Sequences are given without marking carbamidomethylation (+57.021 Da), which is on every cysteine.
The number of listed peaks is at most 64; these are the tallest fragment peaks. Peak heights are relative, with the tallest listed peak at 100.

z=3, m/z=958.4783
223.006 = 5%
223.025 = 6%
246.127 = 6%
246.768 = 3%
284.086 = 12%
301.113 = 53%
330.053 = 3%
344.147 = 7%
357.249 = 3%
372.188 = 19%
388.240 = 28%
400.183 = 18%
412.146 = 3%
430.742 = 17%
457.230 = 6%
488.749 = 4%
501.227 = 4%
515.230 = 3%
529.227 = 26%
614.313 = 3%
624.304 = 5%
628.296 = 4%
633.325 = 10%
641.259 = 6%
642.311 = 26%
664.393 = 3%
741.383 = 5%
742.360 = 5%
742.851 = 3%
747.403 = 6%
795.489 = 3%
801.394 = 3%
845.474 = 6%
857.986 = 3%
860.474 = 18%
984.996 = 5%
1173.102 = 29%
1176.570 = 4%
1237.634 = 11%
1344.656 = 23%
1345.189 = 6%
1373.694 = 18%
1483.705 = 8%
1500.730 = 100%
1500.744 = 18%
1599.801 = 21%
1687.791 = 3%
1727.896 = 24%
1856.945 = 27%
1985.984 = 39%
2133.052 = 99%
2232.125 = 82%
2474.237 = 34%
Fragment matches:
| m/z | ion |
|---|---|
| 388.240 | y3 |
| 747.403 | y6 |
| 860.474 | y7 |
| 430.742 | y7^2 |
| 1500.730 | y13 |
| 1599.801 | y14 |
| 1727.896 | y15 |
| 1856.945 | y16 |
| 1985.984 | y17 |
| 2133.052 | y18 |
| 2232.125 | y19 |
| 1173.102 | y20^2 |
| 2474.237 | y21 |
| 1237.634 | y21^2 |
| 1344.656 | y23^2 |
| 301.113 | b3 |
| 400.183 | b4 |
| 529.227 | b5 |
| 642.311 | b6 |
| 741.383 | b7 |
| 1373.694 | b12 |
| 1483.705 | y13-NH3 |
| 742.360 | y13-NH3^2 |
| 984.996 | y17-NH3^2 |
| 284.086 | b3-NH3 |
| 624.304 | b6-H2O |
| 372.188 | a4 |
| 614.313 | a6 |
| 344.147 | int. DVE |
| 457.230 | int. DVEI |
| 641.259 | int. PPAMED |
Call: GQDVEIVFEEKVPPAMEDLMIDRGR
Est. probability: 99%
PTMs: none
Chemical formula: C124H201N33O41S2
Intensity explained: 88%
Backbone bonds with an ion: 14 of 24
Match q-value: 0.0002
Source protein: histidine kinase (NVIE_001040, A0A060HFY7)
Location: 461-485
Organism: Nitrososphaera viennensis
Precursor neutral mass: 2872.413 Da

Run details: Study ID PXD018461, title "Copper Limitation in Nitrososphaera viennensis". This sample is of Nitrososphaera viennensis EN76 origin. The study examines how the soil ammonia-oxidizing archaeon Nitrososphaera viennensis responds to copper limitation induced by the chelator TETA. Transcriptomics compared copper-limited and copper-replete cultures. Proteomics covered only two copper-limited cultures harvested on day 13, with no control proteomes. Experimental condition: strain: EN76; material: cells; treatment: copper limitation (TETA chelator); time: 13 days; extract: TRIzol protein extract. Protein digestion was performed with trypsin. Tandem mass spectra were obtained on Q Exactive Plus. Multiply charged fragments may be listed at their singly charged m/z, since the data were charge-deconvoluted.